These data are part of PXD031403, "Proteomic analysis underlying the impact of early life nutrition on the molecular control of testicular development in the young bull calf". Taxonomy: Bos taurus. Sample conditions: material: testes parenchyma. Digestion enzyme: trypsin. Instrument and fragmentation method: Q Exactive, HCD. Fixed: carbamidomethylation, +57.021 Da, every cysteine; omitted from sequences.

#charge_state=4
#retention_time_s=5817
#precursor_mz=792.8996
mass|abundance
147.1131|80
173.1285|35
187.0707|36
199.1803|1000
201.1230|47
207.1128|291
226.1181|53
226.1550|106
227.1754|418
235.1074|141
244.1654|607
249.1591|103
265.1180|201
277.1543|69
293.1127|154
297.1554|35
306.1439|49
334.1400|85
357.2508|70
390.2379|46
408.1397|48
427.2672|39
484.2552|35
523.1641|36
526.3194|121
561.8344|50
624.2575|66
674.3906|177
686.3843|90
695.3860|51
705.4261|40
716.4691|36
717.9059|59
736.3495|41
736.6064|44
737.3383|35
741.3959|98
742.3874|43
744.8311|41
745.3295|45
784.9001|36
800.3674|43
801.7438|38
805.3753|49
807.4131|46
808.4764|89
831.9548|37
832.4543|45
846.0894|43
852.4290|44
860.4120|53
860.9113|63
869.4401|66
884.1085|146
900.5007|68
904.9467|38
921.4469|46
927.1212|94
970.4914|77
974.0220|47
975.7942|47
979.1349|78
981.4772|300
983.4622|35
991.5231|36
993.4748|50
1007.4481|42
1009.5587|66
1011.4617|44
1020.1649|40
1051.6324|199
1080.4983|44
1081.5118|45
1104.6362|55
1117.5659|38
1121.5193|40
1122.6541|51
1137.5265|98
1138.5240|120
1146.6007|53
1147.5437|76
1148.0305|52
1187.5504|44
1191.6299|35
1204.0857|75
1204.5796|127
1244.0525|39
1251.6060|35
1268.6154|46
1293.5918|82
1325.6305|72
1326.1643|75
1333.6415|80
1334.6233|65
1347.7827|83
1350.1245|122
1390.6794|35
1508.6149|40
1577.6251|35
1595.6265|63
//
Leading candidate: IIYEDDQ[+0.9840]CLAFHDISPQAPTHFLVIPK (confidence 65%); else IIYEDDQCLAFHDISPQAPTHFLVIPK picked at isotope +1 (confidence 25%)
Deamidation and a 13C precursor both add about 1 Da.
Precursor neutral mass: 3167.569 Da
Ions assigned for the first candidate: 147.1131 [y1] | 173.1285 [int. IS-CO] | 199.1803 [a2] | 201.1230 [int. IS] | 226.1181 [int. PQ] | 226.1550 [y2-H2O] | 227.1754 [b2] | 244.1654 [y2] | 249.1591 [int. IY-CO] | 265.1180 [int. YE-CO] | 277.1543 [int. IY] | 293.1127 [int. YE] | 297.1554 [int. PQA] | 357.2508 [y3] | 390.2379 [b3] | 408.1397 [int. YED] | 427.2672 [y7++] | 523.1641 [int. YEDD] | 526.3194 [y9++] | 561.8344 [y10++] | 674.3906 [y12++] | 695.3860 [int. PTHFLV] | 716.4691 [y6] | 717.9059 [y13++] | 744.8311 [b12-H2O++] | 745.3295 [b12-NH3++] | 807.4131 [y21+++] | 831.9548 [y15++] | 832.4543 [y15++ M+1] | 884.1085 [y23+++] | 900.5007 [y16++] | 927.1212 [y24+++] | 974.0220 [y17++] | 975.7942 [b25+++] | 981.4772 [y25+++] | 1009.5587 [y18++] | 1051.6324 [y9] | 1104.6362 [y10-H2O] | 1122.6541 [y10] | 1325.6305 [y23++] | 1347.7827 [y12]